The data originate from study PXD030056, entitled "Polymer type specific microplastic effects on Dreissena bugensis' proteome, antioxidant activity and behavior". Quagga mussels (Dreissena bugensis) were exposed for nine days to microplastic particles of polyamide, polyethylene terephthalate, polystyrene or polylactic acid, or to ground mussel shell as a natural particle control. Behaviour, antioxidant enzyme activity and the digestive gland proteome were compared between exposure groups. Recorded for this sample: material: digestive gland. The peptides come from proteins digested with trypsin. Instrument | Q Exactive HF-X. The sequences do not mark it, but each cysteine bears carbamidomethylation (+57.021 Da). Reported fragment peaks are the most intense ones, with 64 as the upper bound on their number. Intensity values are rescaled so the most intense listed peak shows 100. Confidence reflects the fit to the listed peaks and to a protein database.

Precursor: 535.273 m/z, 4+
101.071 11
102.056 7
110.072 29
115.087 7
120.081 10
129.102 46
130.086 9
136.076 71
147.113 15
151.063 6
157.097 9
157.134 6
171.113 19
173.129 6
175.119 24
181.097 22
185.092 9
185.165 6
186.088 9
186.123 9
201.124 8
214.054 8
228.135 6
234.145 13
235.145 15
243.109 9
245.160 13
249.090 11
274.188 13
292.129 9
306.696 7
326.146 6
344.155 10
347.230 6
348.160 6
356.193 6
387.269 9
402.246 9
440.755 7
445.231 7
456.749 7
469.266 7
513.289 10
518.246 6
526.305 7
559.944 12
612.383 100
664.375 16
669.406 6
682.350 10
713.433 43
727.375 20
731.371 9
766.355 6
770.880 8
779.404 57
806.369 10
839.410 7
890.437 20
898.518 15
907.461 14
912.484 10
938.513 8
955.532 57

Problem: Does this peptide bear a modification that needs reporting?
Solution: The answer is yes: oxidation on M2.

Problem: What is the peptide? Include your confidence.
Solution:
1. TM(ox)VIHADVDDLGKGGHELSK (90%)

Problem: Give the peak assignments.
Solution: 147.11 (y1), 234.15 (y2), 347.23 (y3), 727.38 (y7), 912.48 (y9), 456.75 (y9^2+), 513.29 (y10^2+), 770.88 (y15^2+), 839.41 (y16^2+), 559.94 (y16^3+), 249.09 (b2), 348.16 (b3), 129.10 (y1-H2O), 130.09 (y1-NH3), 185.09 (b2-CH4SO), 766.36 (b7-H2O), 102.06 (Imm-E), 110.07 (Imm-H)

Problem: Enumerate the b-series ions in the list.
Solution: b2 and b3.

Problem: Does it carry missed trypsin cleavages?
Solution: 1 skipped, after K13.

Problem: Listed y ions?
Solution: y1, y2, y3, y7, y9, y10, y15 and y16.

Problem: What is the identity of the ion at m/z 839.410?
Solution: m/z 839.410 is due to y16^2+, that is, the last 16 residues (HADVDDLGKGGHELSK), charge 2+.